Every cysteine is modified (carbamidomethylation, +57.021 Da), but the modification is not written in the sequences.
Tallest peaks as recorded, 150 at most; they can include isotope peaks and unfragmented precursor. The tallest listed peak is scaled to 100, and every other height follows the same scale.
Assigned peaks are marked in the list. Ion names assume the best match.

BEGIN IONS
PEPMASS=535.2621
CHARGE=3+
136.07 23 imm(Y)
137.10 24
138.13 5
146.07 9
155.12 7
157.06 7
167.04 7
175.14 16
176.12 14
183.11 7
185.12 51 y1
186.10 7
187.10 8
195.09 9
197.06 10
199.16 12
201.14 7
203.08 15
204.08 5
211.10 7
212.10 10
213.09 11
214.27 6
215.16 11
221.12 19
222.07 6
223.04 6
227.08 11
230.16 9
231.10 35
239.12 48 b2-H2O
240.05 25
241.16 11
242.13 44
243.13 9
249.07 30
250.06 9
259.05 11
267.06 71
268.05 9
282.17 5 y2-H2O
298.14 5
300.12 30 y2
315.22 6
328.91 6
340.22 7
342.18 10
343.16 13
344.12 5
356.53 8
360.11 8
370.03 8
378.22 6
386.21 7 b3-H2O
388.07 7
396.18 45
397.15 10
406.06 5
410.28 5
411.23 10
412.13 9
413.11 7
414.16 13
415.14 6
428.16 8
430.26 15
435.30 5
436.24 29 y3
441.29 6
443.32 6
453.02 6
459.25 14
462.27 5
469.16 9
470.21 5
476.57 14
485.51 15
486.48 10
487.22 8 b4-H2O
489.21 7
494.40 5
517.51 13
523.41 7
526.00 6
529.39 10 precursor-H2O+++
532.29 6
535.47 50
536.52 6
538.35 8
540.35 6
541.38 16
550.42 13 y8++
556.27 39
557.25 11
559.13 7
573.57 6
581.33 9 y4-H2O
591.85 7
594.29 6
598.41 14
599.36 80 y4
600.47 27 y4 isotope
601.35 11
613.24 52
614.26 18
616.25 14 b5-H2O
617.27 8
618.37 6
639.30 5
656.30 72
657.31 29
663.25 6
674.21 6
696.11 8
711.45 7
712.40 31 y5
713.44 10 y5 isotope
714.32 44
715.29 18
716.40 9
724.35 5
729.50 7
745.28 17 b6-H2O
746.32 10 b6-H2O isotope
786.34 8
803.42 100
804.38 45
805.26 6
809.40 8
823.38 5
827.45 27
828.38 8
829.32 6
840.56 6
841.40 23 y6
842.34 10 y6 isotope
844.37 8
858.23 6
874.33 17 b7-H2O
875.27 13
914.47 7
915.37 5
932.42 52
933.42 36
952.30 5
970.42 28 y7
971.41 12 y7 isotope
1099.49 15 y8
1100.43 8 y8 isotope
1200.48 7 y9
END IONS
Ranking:
* QQFTEEEIYK[Label:13C(6)15N(2)]DR[Label:13C(6)15N(4)], almost certain
PTMs: a heavy SILAC label on K10 and a heavy SILAC label on R12 | Mass error: +0.0 ppm | Source protein: RNA polymerase II-associated factor 1 homolog (PAF1, Q8N7H5) | Location: 161-172 | Residues whose order the peaks leave open: Q1-F3

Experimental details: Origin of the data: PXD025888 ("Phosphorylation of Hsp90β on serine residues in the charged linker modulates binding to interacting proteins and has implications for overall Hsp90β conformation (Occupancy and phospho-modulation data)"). Material from Homo sapiens was analysed. Acquired on Orbitrap Fusion. Fragment masses are of low resolution, good to about 0.5 m/z.